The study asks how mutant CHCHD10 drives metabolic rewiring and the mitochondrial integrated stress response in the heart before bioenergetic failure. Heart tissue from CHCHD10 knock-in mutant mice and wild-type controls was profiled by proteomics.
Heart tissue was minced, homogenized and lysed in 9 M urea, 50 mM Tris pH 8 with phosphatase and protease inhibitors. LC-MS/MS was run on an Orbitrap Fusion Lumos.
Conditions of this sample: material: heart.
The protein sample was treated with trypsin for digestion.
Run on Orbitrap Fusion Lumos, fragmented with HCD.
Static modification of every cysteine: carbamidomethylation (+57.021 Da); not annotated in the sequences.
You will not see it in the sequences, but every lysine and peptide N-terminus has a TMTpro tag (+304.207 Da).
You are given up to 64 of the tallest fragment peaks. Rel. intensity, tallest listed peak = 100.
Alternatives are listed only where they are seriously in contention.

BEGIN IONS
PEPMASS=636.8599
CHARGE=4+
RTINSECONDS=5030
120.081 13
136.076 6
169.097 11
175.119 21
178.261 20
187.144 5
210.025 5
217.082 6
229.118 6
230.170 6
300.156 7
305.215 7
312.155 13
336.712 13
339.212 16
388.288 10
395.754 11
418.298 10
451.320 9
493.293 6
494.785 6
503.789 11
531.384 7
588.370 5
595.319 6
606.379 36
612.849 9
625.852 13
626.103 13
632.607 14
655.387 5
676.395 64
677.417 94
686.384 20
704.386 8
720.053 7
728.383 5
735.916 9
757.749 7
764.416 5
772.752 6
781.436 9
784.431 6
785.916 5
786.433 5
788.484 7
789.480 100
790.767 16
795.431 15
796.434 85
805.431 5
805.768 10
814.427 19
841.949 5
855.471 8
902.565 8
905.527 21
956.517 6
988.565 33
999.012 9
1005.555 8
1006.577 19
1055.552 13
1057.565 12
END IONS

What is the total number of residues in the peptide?
Residue count: 19.

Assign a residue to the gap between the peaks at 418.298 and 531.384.
The interval measures 113.086 and matches leucine or isoleucine (L/I), residue mass 113.084.

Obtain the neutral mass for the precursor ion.
Mass (neutral) 2543.410 Da, computed as (m/z − 1.00728) × 4.

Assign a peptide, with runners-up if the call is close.
ILTERGYSFVTTAEREIVR
Est. probability: 99%

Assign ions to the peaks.
175.119 → y1
686.384 → b9²⁺
814.427 → y14²⁺
790.767 → b18³⁺
632.607 → prec-NH3⁴⁺
120.081 → imm. F
336.712 → y5²⁺
1055.552 → y18-NH3²⁺
1057.565 → y9-NH3
418.298 → b1
735.916 → b10²⁺
999.012 → y17-NH3²⁺
612.849 → b8²⁺
704.386 → y12²⁺
855.471 → y7-NH3
757.749 → b17³⁺
305.215 → whole tag
531.384 → b2
720.053 → b16³⁺
595.319 → y15³⁺
136.076 → imm. Y
956.517 → y8-NH3
784.431 → y6-NH3
786.433 → b11²⁺
655.387 → y5-NH3
785.916 → y13²⁺

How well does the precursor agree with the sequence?
The calculated m/z equals 636.8581; accordingly, the error equals +2.9 ppm.

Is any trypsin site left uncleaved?
2, located after R5 and R15.